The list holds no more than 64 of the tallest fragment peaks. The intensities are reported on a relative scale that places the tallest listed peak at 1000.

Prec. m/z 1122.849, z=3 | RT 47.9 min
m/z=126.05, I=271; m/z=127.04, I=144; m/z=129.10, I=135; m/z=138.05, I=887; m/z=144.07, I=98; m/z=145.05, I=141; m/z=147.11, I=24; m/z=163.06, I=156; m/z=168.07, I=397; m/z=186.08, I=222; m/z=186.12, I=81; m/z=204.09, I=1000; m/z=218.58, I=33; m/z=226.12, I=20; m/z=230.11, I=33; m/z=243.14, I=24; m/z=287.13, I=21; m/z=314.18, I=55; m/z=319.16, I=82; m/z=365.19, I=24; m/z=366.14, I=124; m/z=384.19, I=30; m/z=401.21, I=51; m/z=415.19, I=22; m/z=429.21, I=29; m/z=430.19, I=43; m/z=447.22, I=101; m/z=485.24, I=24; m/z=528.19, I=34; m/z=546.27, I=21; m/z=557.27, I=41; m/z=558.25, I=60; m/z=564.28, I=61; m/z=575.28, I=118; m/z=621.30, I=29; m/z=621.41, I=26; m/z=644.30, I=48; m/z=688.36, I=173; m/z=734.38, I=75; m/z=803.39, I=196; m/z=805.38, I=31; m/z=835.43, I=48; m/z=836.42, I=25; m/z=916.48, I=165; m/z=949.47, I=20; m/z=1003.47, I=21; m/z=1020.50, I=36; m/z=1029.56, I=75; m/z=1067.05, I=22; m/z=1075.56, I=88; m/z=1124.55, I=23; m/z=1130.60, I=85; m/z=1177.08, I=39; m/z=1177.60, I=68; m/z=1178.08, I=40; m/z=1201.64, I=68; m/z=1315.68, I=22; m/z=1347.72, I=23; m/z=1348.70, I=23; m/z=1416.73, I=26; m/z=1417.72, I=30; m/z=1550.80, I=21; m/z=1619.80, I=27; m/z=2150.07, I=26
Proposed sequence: AGGKSYGLTN[+1216.4229]ATIIDIQQDGK (fairly confident, 90%)
PTMs: an N-glycan of composition HexNAc2Hex5 on N10
Chemical formula: C138H228N28O68
Monoisotopic mass: 3365.5244 Da
Bond coverage: 16 of 20
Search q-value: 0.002
What each peak is: 129.10 y1-H2O | 138.05 oxonium HexNAc fragment | 144.07 oxonium HexNAc fragment | 147.11 y1 | 168.07 oxonium HexNAc-2H2O | 186.08 oxonium HexNAc-H2O | 186.12 y2-H2O | 204.09 oxonium HexNAc | 243.14 int(GGK) | 287.13 int(TNA) | 314.18 b4 | 319.16 y3 | 366.14 oxonium HexHexNAc | 384.19 b5-NH3 | 401.21 b5 | 429.21 y4-H2O | 430.19 y4-NH3 | 447.22 y4 | 485.24 int(DIQQ) | 528.19 oxonium Hex2HexNAc | 546.27 b6-H2O | 557.27 y5-H2O | 558.25 y5-NH3 | 564.28 b6 | 575.28 y5 | 621.30 b7 | 688.36 y6 | 734.38 b8 | 803.39 y7 | 835.43 b9 | 916.48 y8 | 949.47 b10 | 1003.47 b11-NH3 | 1020.50 b11 | 1029.56 y9 | 1075.56 Y0^2+ | 1130.60 y10 | 1177.08 Y1^2+ | 1201.64 y11 | 1315.68 y12 | 1347.72 b14 | 1416.73 y13 | 1417.72 y13 isotope

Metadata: Recorded for this sample: material: conidial surface peptides (trypsin shaving); medium: potato dextrose agar. Protease for the digest: trypsin. Mass spectrometer used: Q Exactive HF.